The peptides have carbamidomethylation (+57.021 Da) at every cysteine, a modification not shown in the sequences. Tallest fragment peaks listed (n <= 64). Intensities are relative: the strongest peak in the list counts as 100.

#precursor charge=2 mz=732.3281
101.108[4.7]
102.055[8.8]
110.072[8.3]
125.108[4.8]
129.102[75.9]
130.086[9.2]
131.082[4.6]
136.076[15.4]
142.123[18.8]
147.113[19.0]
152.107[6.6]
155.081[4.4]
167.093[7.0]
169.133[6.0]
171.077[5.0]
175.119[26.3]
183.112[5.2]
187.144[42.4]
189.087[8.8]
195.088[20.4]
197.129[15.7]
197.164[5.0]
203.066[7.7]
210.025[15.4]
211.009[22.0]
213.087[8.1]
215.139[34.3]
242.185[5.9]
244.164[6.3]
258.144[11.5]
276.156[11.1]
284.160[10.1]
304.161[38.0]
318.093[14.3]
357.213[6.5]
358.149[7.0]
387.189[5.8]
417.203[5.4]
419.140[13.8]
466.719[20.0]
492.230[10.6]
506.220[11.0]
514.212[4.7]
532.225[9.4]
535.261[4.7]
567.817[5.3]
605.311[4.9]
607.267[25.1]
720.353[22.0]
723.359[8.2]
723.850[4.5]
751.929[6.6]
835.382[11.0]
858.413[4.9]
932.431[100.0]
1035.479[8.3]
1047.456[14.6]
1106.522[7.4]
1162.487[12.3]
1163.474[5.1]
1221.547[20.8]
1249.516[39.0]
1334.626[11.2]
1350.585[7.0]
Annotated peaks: 175.119: y1 +R, 304.161: y2 +E, 506.220: y4 +SD, 607.267: y5 +T, 720.353: y6 +L, 835.382: y7 +D, 932.431: y8 +P, 466.719: y8^2, 1047.456: y9 +D, 1162.487: y10 +D, 1249.516: y11 +S, 215.139: b2 +LT, 532.225: b5 +SDD, 197.129: b2-H2O, 284.160: b3-H2O, 514.212: b5-H2O, 187.144: a2, 171.077: internal TS-H2O, 189.087: internal TS, 203.066: internal SD, 213.087: internal DP, 318.093: internal SDD, 419.140: internal TSDD, 102.055: imm. E
Ranked matches:
- LTSDDPDLTSDER, probability 0.75
- ITSDDPDLTSDER, probability 0.25
Observed mass: 1462.642 Da

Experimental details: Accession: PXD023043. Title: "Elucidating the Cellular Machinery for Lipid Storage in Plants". Organism of origin: Nicotiana benthamiana. Sample conditions: material: leaf GFP affinity capture eluate; extract: GFP-Trap pull-down, in-gel trypsin digest. The digesting enzyme was trypsin. Instrument = Q Exactive.